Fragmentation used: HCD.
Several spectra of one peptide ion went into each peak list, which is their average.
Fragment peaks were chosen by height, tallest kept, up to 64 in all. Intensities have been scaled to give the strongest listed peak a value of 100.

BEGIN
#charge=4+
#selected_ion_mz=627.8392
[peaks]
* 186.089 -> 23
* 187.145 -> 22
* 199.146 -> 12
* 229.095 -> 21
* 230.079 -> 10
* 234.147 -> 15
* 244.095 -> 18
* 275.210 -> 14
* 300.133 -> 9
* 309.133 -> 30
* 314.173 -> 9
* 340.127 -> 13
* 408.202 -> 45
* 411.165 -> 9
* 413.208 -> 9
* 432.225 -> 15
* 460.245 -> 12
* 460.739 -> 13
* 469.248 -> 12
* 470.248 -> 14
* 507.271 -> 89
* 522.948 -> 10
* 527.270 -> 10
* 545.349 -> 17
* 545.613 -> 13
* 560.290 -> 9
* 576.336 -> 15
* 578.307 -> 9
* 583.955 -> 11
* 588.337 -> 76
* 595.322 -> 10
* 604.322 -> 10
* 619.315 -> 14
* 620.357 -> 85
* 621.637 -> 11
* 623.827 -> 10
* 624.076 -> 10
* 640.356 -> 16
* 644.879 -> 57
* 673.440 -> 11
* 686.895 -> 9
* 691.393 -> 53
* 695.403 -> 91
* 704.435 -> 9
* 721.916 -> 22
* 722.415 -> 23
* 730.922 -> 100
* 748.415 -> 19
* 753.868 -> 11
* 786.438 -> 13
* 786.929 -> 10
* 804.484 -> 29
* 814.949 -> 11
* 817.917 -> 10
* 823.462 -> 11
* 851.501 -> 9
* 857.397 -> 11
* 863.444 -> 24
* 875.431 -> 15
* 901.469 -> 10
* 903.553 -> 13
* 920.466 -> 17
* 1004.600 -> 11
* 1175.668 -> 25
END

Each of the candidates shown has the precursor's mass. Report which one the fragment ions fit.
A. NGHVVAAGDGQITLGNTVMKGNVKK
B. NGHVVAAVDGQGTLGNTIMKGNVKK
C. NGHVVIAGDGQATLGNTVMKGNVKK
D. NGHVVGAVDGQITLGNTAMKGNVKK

Answer: C, NGHVVIAGDGQATLGNTVMKGNVKK.

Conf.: almost certain, 99%
Peak annotations: 275.210 = y2, 545.349 = y5, 673.440 = y6, 804.484 = y7, 903.553 = y8, 1004.600 = y9, 1175.668 = y11, 588.337 = y11(2+), 644.879 = y12(2+), 695.403 = y13(2+), 730.922 = y14(2+), 823.462 = y16(2+), 309.133 = b3, 408.202 = b4, 507.271 = b5, 620.357 = b6, 691.393 = b7, 748.415 = b8, 863.444 = b9, 432.225 = b9(2+), 920.466 = b10, 460.739 = b10(2+), 560.290 = b12(2+), 686.895 = y13-NH3(2+), 721.916 = y14-H2O(2+), 722.415 = y14-NH3(2+), 786.438 = y15-NH3(2+), 814.949 = y16-NH3(2+), 186.089 = int. GQ, 199.146 = int. VV, 230.079 = int. GDG, 244.095 = int. AGD, 786.929 = y15-NH3(2+) 13C